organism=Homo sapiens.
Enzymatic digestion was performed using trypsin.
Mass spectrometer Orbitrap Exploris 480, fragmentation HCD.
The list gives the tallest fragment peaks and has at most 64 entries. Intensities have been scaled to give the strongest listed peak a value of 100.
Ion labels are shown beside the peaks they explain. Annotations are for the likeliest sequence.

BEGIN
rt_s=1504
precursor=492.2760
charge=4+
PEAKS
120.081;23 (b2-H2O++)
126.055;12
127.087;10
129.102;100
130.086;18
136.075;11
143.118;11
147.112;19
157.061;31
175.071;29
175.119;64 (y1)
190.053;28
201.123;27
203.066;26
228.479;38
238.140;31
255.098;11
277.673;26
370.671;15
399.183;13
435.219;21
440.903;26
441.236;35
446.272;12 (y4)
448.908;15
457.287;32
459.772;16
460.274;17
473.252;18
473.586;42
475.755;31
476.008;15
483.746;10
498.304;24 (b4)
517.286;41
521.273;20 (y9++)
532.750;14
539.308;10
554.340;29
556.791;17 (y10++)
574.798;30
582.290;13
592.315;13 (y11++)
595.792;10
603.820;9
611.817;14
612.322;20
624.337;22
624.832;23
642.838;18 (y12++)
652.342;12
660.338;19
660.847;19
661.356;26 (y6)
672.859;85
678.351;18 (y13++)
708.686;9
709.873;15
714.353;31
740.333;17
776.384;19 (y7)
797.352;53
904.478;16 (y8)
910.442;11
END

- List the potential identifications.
  - KQQLLATAAHKDSQSIAR (high, 99%)